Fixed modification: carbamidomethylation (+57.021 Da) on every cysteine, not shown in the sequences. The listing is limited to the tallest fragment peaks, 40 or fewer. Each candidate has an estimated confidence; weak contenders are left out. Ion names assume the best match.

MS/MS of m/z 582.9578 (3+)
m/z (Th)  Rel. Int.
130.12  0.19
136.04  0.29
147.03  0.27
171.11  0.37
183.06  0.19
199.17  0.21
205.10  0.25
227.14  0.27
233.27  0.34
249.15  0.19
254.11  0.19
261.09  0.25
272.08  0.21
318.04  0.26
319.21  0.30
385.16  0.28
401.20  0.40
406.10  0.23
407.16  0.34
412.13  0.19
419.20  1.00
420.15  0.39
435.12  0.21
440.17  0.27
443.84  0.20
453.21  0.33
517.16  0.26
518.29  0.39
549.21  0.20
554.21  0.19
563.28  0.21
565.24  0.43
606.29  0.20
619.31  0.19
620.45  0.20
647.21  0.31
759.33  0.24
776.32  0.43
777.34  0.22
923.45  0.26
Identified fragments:
419.20 → y_4
776.32 → y_7
401.20 → y_4-H2O
518.29 → y_5
420.15 → y_4 M+1
647.21 → y_6
136.04 → imm. Y
385.16 → b_4
147.03 → y_1
923.45 → y_8
261.09 → y_2
759.33 → y_7-NH3
777.34 → y_7 M+1
272.08 → b_3
606.29 → b_10-H2O 2+
130.12 → y_1-NH3
254.11 → b_3-H2O
183.06 → b_2-H2O
Matches: {"ISALFYEFEEVGTNK": 0.99}
Chemical formula: C81H119N17O26 | Calculated monoisotopic mass: 1745.8512 Da | Precursor error: +0.2 ppm | Intensity explained: 50% | Bonds covered: 9 of 14 | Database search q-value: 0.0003 | Protein match: Metal-dependent phosphohydrolase (Tery_2317, Q112N4) | Organism: Trichodesmium erythraeum | Residues the ladder does not order: I1-A3, F5-E7, G12-T13

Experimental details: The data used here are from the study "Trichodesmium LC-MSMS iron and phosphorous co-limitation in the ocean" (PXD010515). The material is from Trichodesmium erythraeum IMS101. Conditions of this sample: strain: IMS101. Enzymatic digestion was performed using trypsin. Mass spectrometer used: Orbitrap Fusion. Fragment m/z values are accurate only to about 0.5.